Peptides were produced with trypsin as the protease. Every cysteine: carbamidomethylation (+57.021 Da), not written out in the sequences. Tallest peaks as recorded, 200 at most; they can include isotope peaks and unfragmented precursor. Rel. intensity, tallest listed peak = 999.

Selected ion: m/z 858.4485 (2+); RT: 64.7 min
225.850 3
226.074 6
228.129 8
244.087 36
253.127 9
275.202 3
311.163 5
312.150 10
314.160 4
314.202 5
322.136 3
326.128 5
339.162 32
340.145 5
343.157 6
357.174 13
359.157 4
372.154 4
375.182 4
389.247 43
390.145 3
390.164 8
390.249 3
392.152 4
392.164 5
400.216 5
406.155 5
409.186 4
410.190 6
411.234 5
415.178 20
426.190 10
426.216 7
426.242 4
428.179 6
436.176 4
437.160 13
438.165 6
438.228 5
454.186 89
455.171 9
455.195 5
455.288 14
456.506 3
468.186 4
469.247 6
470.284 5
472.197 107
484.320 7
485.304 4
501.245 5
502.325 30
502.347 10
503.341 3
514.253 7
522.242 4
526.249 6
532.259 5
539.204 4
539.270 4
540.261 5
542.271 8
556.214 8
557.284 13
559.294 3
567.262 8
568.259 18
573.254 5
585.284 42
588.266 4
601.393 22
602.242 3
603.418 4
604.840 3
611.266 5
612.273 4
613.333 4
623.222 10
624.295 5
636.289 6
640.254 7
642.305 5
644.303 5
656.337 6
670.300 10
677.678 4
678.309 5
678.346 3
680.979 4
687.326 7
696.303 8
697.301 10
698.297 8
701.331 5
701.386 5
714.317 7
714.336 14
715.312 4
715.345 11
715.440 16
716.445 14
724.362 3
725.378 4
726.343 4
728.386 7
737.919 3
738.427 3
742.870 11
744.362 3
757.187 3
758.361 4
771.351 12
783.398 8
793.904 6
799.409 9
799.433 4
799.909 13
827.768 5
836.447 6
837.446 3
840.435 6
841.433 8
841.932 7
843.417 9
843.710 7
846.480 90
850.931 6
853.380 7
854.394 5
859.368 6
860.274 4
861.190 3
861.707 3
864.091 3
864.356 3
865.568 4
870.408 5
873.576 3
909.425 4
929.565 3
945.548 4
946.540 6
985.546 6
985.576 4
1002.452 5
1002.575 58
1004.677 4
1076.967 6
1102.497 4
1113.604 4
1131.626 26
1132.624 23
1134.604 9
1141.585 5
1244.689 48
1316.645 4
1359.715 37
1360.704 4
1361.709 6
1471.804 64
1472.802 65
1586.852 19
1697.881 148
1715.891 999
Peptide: ENLDIEGVMNVLNKK
Probability correct: 99%
Modifications: none
Chemical formula: C73H126N20O25S
Mass error: -5.8 ppm
Explained intensity: 70%
What each peak is:
mz,ion
275.202,y2
389.247,y3
502.325,y4
601.393,y5
715.440,y6
846.480,y7
945.548,y8
1002.575,y9
1131.626,y10
1244.689,y11
1359.715,y12
1472.802,y13
1586.852,y14
244.087,b2
357.174,b3
472.197,b4
585.284,b5
714.336,b6
771.351,b7
870.408,b8
484.320,y4-H2O
485.304,y4-NH3
985.546,y9-NH3
1113.604,y10-H2O
728.386,y13-NH3²⁺
339.162,b3-H2O
340.145,b3-NH3
454.186,b4-H2O
455.171,b4-NH3
567.262,b5-H2O
568.259,b5-NH3
696.303,b6-H2O
697.301,b6-NH3
853.380,b8-NH3
557.284,a5
1715.891,prec
343.157,internal NLD
415.178,internal DIEG
390.249,y3+i
715.345,b6+i
716.445,y6+i
1132.624,y10+i